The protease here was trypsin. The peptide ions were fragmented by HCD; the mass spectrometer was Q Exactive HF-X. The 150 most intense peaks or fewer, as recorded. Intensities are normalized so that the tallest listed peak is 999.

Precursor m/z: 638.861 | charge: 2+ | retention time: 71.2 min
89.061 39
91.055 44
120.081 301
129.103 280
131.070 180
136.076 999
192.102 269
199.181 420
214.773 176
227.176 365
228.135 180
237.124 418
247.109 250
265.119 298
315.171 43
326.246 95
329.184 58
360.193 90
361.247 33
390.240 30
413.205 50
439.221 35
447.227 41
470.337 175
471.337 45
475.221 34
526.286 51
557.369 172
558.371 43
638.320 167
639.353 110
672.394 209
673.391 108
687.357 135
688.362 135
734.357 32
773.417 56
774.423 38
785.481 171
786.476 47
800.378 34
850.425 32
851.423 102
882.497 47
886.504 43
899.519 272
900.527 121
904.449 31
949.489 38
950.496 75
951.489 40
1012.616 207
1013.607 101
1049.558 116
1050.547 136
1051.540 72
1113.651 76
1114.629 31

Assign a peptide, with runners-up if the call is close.
YTLNLDSPLLK - 99%

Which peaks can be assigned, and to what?
  136.076 Y immonium
  199.181 int LL-CO
  237.124 a2
  227.176 int LL
  265.119 b2
  129.103 y1-H2O
  899.519 y8
  247.109 b2-H2O
  672.394 y6
  1012.616 y9
  228.135 int LN
  470.337 y4
  557.369 y5
  785.481 y7
  900.527 y8 M+1
  673.391 y6 M+1
  360.193 b3-H2O
  1113.651 y10
  329.184 int TLN
  413.205 int LDSP
  882.497 y8-NH3
  471.337 y4 M+1
  558.371 y5 M+1
  475.221 b4-NH3
  904.449 b8

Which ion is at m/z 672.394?
The peak at m/z 672.394 belongs to y6, i.e. the last 6 residues (DSPLLK), charge 1+.